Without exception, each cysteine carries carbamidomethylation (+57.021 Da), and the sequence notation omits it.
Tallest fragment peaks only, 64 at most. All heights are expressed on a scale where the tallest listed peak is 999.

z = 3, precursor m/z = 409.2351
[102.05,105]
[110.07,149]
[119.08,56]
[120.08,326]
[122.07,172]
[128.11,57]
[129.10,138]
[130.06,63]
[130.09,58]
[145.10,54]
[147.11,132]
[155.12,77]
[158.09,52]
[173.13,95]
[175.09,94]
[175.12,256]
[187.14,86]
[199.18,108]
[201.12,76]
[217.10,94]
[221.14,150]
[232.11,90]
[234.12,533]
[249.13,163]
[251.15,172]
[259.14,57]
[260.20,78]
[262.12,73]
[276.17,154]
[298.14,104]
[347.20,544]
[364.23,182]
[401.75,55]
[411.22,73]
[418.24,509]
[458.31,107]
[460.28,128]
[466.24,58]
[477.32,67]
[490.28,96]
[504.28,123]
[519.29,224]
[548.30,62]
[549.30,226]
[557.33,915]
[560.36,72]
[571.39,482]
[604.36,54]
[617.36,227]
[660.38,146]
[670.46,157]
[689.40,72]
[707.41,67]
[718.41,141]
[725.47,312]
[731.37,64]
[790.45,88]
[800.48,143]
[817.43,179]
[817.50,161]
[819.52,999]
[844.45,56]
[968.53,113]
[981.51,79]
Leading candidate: ILHLTETAATR
Conf.: 95%
Share of listed intensity explained: 27% | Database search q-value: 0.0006 | Residues the ladder does not order: I1-H3, T5-E6
Labelled peaks: 347.20 -> y3, 418.24 -> y4, 175.12 -> y1, 519.29 -> y5, 364.23 -> b3, 276.17 -> y2, 110.07 -> imm H, 199.18 -> a2, 102.05 -> imm E, 790.45 -> b7-H2O, 981.51 -> y9-H2O, 560.36 -> b5-H2O, 689.40 -> b6-H2O, 707.41 -> b6, 477.32 -> b4, 731.37 -> y7-H2O, 259.14 -> y2-NH3, 844.45 -> y8-H2O, 158.09 -> y1-NH3

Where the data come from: Species sampled: Nicotiana benthamiana. Conditions of this sample: material: leaf nuclear fractions and isolated Cajal bodies; extract: fluorescence-activated sorted nuclei and particles, crosslink reversed; method: label-free, Orbitrap Exploris 480, top20 HCD; pooled peak list. The peptides result from digestion with trypsin. Note that fragments of known charge are reported as if singly charged.